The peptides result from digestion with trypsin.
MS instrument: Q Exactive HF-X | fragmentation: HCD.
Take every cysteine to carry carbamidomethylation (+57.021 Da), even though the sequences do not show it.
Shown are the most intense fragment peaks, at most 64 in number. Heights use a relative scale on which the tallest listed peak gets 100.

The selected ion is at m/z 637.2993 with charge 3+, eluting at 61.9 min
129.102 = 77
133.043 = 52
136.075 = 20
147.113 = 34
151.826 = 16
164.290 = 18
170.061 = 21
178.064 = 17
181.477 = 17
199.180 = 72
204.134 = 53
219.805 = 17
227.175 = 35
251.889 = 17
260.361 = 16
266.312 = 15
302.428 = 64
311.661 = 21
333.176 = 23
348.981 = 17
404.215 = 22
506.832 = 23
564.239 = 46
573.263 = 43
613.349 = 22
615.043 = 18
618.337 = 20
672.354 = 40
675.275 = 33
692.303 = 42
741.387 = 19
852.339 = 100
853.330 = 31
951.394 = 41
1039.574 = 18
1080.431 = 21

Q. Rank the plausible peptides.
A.
1. LLATLCSAEVCQCAEGK [0.99]

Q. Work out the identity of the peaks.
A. y1-H2O = 129.102, imm C(cam) = 133.043, y1 = 147.113, a2 = 199.180, y2 = 204.134, b2 = 227.175, y3 = 333.176, y4 = 404.215, y5 = 564.239, y6-NH3 = 675.275, y6 = 692.303, b7-H2O = 741.387, y7 = 852.339, y8 = 951.394, y9 = 1080.431

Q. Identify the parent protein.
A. Complement C4-A (C4A, P0C0L4), residues 1578 to 1594; it is shared, with other genes numbering 1.

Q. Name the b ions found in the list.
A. b2.